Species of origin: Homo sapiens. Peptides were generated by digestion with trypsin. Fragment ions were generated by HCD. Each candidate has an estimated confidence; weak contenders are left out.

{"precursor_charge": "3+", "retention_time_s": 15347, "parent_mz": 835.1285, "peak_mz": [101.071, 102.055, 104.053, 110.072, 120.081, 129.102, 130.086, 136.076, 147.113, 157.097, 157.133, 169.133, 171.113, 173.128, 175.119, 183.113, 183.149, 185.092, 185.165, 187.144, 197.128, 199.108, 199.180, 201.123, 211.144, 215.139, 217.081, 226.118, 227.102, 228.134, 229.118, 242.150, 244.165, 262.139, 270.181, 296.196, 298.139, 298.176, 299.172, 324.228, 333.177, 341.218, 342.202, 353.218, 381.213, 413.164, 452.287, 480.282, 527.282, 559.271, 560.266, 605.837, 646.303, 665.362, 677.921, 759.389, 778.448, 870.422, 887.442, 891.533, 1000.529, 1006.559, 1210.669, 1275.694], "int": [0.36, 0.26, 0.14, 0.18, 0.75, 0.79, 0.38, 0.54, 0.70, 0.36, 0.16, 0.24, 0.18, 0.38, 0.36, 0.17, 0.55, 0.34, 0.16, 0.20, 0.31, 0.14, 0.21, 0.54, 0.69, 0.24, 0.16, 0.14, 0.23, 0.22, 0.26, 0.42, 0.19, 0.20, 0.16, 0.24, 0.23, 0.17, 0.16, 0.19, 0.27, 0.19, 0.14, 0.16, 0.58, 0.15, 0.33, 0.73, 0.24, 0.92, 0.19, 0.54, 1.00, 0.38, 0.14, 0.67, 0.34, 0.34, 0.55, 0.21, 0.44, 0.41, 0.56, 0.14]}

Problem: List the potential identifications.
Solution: PSPVVGQLIDLSSPLIQLSPEADK
Confidence: 99%
Competing matches: none found

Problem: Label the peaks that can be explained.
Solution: y6 646.303 | y5 559.271 | y1-H2O 129.102 | b5 480.282 | y1 147.113 | int. PL 211.144 | y7 759.389 | b4 381.213 | y11 1210.669 | y8 887.442 | int. PL-CO 183.149 | y11++ 605.837 | int. LS 201.123 | y9 1000.529 | int. QL 242.150 | b10 1006.559 | int. LS-CO 173.128 | y1-NH3 130.086 | b7 665.362 | Q immonium 101.071 | a2 157.097 | b2 185.092 | b8 778.448 | y8-NH3 870.422 | a5 452.287 | int. PV 197.128 | y3 333.177 | E immonium 102.055 | int. ID 229.118 | int. PV-CO 169.133 | int. PVV 296.196 | int. PE 227.102 | int. PEA 298.139 | b9 891.533 | y2 262.139 | int. PLI 324.228 | int. SPL 298.176 | int. LS-H2O 183.113 | a4 353.218 | int. GQL 299.172 | int. PEAD 413.164 | b13-H2O 1275.694 | int. PE-CO 199.108 | int. LID 342.202

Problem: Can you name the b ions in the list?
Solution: b2, b4, b5, b7, b8, b9 and b10.

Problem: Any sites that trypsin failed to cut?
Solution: No missed cleavages.

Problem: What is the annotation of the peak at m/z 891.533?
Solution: It is b9 at m/z 891.533: the first 9 residues (PSPVVGQLI), charge 1+.

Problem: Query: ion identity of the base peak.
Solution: m/z 646.303 is y6: the last 6 residues (SPEADK), charge 1+.